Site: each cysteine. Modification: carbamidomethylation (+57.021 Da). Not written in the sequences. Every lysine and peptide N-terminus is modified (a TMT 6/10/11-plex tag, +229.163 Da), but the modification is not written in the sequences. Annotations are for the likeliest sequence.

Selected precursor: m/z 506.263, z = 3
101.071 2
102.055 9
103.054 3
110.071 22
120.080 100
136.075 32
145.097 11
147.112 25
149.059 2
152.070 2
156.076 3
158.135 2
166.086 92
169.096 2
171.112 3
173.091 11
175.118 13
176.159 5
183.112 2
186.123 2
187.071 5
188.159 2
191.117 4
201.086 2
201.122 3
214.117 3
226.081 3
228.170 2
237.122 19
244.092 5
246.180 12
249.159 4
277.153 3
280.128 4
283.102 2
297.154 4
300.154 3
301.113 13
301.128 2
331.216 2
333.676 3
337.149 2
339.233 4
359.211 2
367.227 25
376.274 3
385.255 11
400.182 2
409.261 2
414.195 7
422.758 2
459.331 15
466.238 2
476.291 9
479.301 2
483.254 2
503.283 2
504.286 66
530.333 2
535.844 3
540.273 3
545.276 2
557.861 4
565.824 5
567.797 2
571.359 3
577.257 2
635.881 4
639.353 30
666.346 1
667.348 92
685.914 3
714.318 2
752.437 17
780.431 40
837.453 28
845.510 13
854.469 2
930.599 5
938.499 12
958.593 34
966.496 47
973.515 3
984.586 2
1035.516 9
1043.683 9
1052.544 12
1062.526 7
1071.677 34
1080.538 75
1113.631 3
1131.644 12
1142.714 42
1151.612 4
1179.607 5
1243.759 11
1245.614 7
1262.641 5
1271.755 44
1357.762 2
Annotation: 166.086 (y(1) +F); 237.122 (y(2) +A); 367.227 (b(1) +H); 504.286 (b(2) +H); 667.348 (b(3) +Y); 780.431 (b(4) +I); 837.453 (b(5) +G); 966.496 (b(6) +E); 1080.538 (b(7) +N); 1179.607 (b(8) +V); 1062.526 (b(7)-H2O); 1262.641 (b(9)-H2O); 339.233 (a(1)); 476.291 (a(2)); 639.353 (a(3)); 752.437 (a(4)); 938.499 (a(6)); 1052.544 (a(7)); 1151.612 (a(8)); 145.097 (int. TA-CO); 171.112 (int. IG); 173.091 (int. TA); 183.112 (int. VT-H2O); 186.123 (int. NV-CO); 187.071 (int. GE); 201.122 (int. VT); 214.117 (int. NV); 226.081 (int. EN-H2O); 244.092 (int. EN); 249.159 (int. YI-CO); 277.153 (int. YI); 283.102 (int. GEN-H2O); 300.154 (int. IGE); 301.113 (int. GEN); 301.128 (int. HY); 400.182 (int. GENV); 414.195 (int. IGEN); 102.055 (imm(E)); 110.071 (imm(H)); 120.080 (imm(F)); 136.075 (imm(Y))
Assignment: HHYIGENVTAF
Probability: 0.99
Other candidates: none in contention
Mods: only the fixed ones
Calculated mass: 1515.7673 Da
Taxon: Nematostella vectensis
Observed mass: 1515.767 Da
Specificity: one end was not made by the enzyme
Residues the ladder does not order: none

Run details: Sample: Nematostella vectensis. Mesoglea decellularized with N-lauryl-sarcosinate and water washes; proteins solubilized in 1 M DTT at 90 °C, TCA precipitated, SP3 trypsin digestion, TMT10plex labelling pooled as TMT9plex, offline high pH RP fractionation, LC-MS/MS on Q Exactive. The sample: material: decellularized mesoglea (extracellular matrix). Enzyme used for proteolysis: trypsin. The experiment used Q Exactive as its mass spectrometer.